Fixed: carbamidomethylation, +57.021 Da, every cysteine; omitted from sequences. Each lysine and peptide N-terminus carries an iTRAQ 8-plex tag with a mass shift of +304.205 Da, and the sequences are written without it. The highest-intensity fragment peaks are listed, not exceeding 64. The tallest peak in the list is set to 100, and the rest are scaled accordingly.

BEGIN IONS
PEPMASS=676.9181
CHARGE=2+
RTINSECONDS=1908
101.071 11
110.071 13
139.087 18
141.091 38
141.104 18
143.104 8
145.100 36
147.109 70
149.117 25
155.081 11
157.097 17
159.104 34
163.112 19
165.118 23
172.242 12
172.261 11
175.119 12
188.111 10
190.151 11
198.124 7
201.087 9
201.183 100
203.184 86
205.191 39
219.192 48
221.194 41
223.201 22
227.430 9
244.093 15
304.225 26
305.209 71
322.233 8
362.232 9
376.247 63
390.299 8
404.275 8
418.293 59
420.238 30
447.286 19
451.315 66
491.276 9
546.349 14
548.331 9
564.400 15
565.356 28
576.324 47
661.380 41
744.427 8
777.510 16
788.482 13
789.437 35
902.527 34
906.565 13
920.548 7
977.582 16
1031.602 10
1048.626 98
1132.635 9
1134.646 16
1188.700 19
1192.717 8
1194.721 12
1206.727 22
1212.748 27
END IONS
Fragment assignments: y1 +K = 451.315, y2 +N = 565.356, y4 +VL = 777.510, y5 +E = 906.565, y6 +A = 977.582, b1 +A = 376.247, b2 +A = 447.286, b3 +E = 576.324, b5 +VL = 788.482, b6 +N = 902.527, a3 = 548.331, tag ion = 305.209
Peptide: AAEVLNK (high, 90%)
Intensity explained: 24%
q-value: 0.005
Observed mass: 1351.822 Da

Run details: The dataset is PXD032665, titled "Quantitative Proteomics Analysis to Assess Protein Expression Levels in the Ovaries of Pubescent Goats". Taxonomy: Capra hircus. Conditions of this sample: strain: Anhui white goat; material: ovary; itraq mix: prepubertal and pubertal ovaries. For digestion, trypsin was used. Instrument = Q Exactive HF.